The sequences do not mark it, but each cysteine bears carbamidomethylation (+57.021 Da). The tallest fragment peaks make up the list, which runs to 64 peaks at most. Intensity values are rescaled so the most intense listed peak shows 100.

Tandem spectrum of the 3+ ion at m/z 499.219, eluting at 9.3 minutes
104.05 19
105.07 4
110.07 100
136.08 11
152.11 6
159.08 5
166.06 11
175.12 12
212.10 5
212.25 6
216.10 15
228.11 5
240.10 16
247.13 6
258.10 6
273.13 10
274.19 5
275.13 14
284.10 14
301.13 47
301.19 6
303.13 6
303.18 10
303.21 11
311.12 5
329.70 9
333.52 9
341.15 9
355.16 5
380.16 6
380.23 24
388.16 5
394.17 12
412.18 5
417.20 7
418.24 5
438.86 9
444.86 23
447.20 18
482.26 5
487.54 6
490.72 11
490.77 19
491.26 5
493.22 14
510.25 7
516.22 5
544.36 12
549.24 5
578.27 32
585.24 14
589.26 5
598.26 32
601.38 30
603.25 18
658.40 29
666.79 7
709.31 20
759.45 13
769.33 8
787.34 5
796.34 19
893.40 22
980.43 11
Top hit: YHSQSPSMCDRK
Confidence in the match: secure, 99%
Lower-ranked matches: none in contention
Formula: C60H94N20O21S2 | Monoisotopic mass: 1494.6344 Da | Cleavages seen: 10 of 11 | Taxon: Homo sapiens | Precursor neutral mass: 1494.635 Da
Matched peaks:
110.07 → imm H
301.13 → b2
598.26 → y10^2
578.27 → y4
444.86 → y11^3
893.40 → y7
709.31 → y5
104.05 → imm M
796.34 → y6
603.25 → b5
447.20 → y7^2
216.10 → int. SQ
493.22 → precursor-H2O^3
585.24 → b5-H2O
394.17 → b7^2
303.21 → y2
136.08 → imm Y
490.72 → y8^2
980.43 → y8
273.13 → a2
769.33 → b7-H2O
666.79 → y11^2
303.13 → int. SQS
152.11 → y2^2
787.34 → b7
589.26 → y10-H2O^2
388.16 → b3
418.24 → y3
355.16 → y5^2
516.22 → b4

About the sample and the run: Species sampled: Homo sapiens. Digest: trypsin. Fragmentation by HCD.